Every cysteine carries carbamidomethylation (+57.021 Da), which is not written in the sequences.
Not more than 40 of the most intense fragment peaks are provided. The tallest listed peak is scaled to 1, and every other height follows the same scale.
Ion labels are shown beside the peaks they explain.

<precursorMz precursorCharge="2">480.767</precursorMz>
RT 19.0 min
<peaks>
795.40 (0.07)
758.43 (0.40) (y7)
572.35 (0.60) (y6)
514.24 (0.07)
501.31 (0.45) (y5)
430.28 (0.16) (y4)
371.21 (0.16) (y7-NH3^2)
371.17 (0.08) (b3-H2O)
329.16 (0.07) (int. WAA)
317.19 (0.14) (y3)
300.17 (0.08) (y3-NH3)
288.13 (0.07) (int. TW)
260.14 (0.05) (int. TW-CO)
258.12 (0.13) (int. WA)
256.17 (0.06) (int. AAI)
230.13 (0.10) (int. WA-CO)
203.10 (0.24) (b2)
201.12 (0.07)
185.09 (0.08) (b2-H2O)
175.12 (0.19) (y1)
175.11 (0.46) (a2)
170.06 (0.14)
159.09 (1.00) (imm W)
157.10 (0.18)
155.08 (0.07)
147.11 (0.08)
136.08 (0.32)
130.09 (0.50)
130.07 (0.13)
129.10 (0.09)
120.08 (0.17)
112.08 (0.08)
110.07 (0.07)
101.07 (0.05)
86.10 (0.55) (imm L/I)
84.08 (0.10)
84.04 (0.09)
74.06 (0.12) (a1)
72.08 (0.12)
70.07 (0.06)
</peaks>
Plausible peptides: {"TTWAAIAAR": 0.99}
Theoretical neutral mass: 959.5189 Da; Share of listed intensity explained: 68%; Backbone bonds with an ion: 6 of 8; From protein: H(2):CoB-CoM heterodisulfide,ferredoxin reductase subunit B (hdrB, O27907); Organism: Methanothermobacter thermautotrophicus; Precursor neutral mass: 959.519 Da; Order not shown by the fragments: none

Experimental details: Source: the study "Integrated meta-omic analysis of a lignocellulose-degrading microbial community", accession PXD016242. Experimental condition: organism: SEM1b microbial consortium (Ruminiclostridium thermocellum, Coprothermobacter proteolyticus, Methanothermobacter thermautotrophicus and others); material: cells from culture; medium: spruce cellulose medium; time: 13 h. enzyme=trypsin. The peptide ions were fragmented by HCD; the mass spectrometer was Q Exactive.